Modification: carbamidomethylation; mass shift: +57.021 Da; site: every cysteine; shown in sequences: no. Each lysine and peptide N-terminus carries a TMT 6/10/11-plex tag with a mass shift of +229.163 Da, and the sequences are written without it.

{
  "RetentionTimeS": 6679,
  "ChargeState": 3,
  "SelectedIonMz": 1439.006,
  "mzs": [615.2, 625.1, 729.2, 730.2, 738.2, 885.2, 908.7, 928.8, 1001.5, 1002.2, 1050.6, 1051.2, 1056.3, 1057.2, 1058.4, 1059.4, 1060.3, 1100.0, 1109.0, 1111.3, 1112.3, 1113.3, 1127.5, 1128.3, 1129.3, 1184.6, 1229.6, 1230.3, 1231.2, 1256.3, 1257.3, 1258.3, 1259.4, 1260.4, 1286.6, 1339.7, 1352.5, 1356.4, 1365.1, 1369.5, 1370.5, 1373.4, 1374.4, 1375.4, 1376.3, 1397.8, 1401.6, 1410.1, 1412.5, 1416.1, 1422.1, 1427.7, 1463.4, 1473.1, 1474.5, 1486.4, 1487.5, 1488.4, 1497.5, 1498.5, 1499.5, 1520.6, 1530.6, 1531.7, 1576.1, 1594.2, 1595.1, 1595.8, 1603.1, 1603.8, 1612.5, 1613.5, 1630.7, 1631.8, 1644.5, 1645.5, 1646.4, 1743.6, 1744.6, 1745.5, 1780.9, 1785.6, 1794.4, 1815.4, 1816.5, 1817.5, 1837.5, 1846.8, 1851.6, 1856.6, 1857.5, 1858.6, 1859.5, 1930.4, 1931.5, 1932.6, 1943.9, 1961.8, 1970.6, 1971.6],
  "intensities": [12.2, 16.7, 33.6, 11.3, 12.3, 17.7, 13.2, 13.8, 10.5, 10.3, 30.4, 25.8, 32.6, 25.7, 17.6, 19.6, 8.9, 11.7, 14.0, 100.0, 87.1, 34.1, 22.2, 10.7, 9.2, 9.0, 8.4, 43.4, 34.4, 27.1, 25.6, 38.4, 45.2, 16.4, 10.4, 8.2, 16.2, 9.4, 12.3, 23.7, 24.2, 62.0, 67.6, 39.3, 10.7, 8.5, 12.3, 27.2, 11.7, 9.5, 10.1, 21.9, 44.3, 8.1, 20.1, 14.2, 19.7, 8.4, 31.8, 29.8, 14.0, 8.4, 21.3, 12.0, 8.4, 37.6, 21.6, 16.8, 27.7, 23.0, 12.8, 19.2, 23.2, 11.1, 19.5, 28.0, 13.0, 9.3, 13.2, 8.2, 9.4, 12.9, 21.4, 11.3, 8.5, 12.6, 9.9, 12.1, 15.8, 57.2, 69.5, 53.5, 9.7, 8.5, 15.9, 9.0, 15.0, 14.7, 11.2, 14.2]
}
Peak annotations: 625.1 = y5 | 738.2 = y6 | 885.2 = y7 | 1111.3 = y9 | 1258.3 = y10 | 1373.4 = y11 | 1486.4 = y12 | 1644.5 = y14 | 1001.5 = y18 2+ | 1230.3 = y22 2+ | 1286.6 = y23 2+ | 615.2 = b4 | 729.2 = b5 | 1056.3 = b8 | 1256.3 = b10 | 1369.5 = b11 | 1497.5 = b12 | 1743.6 = b14 | 1856.6 = b15 | 1100.0 = b18 2+ | 1603.1 = b28 2+ | 1961.8 = b34 2+ | 1356.4 = y11-NH3 | 730.2 = b5 isotope | 1057.2 = b8 isotope | 1112.3 = y9 isotope | 1257.3 = b10 isotope | 1370.5 = b11 isotope | 1498.5 = b12 isotope | 1857.5 = b15 isotope
Plausible peptides:
1) SLGQNPTEAELQDMINEVDADGNGTIDFPEFLTMM[+15.9949]AR | favoured
2) SLGQNPTEAELQDMINEVDADGNGTIDFPEFLTM[+15.9949]MAR | outside chance
The doubt is over which residue is modified.
Precursor neutral mass: 4313.996 Da

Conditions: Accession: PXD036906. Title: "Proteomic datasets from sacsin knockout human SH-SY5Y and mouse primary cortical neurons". Species sampled: Mus musculus. Digestion of the proteins employed trypsin. Fragmentation technique: CID. Fragment tolerance: 0.5 m/z.